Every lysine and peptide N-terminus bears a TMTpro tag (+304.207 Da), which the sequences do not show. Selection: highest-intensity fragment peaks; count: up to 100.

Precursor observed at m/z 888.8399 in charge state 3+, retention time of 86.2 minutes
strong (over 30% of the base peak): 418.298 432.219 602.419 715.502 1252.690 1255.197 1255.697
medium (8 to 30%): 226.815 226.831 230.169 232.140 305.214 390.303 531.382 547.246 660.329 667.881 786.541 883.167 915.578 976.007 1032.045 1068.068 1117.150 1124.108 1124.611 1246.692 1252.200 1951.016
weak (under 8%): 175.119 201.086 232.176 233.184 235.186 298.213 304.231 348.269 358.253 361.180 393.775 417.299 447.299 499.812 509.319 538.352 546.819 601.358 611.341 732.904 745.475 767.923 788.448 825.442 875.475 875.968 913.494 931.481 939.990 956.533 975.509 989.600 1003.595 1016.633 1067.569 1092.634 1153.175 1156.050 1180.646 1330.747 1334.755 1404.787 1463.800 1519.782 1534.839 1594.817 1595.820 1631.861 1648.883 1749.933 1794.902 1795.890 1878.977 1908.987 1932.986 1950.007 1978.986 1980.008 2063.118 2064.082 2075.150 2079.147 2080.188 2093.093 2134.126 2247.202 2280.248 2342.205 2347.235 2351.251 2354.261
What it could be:
1) ILALAETNAELEKLDAEGR (prob. 99%)
Error: -0.5 ppm; Explained intensity: 57%; Bond coverage: 18 of 18; Measured neutral mass: 2663.498 Da; Order not fixed by the main ion series: none
Annotated peaks: y1 +R (175.119), y2 +G (232.140), y3 +E (361.180), y4 +A (432.219), y5 +D (547.246), y6 +L (660.329), y7 +K (1092.634), y7^2+ (546.819), y8^2+ +E (611.341), y9 +L (1334.755), y9^2+ (667.881), y10 +E (1463.800), y11 +A (1534.839), y11^2+ (767.923), y12 +N (1648.883), y13 +T (1749.933), y13^2+ (875.475), y14 +E (1878.977), y14^2+ (939.990), y15 +A (1950.007), y15^2+ (975.509), y16^2+ +L (1032.045), y17 +A (2134.126), y17^2+ (1067.569), y18 +L (2247.202), y18^2+ (1124.108), b1 +I (418.298), b2 +L (531.382), b3 +A (602.419), b4 +L (715.502), b5 +A (786.541), b6 +E (915.578), b7 +T (1016.633), b10 +NAE (1330.747), b15^2+ (1117.150), y12-NH3 (1631.861), y14-NH3^2+ (931.481), y15-NH3 (1932.986), a1 (390.303), p-NH3^3+ (883.167), int(AE) (201.086), int(LAL) (298.213), tag ion (305.214), y15^2+ 13C (976.007), y17^2+ 13C (1068.068), y18^2+ 13C (1124.611), y15 13C (1951.016)

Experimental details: Proteolysis: trypsin. The instrument in this experiment was Orbitrap Fusion Lumos.